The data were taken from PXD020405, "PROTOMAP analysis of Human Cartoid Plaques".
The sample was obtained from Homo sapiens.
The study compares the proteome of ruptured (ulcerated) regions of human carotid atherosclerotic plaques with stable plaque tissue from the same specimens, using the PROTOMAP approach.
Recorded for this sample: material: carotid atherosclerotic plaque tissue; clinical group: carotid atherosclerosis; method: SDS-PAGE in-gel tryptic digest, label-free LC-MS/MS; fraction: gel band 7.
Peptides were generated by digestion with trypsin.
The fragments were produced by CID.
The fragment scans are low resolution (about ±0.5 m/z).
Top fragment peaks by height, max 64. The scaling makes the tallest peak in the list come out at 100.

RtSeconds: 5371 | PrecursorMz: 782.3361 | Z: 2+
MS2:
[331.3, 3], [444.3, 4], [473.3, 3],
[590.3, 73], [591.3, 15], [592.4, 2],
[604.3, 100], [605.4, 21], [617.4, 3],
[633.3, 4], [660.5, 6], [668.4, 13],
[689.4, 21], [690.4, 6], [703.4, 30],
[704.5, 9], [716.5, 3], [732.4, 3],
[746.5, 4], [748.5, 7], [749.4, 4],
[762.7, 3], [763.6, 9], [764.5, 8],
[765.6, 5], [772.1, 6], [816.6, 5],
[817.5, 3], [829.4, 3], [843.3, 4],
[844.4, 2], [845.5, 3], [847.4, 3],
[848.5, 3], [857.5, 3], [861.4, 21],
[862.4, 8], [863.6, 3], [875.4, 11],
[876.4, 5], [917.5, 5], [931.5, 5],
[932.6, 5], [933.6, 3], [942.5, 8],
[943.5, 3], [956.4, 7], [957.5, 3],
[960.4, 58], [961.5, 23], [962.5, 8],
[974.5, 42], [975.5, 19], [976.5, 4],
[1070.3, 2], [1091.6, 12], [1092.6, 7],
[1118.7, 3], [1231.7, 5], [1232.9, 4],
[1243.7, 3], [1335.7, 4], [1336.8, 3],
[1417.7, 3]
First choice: no peptide assigned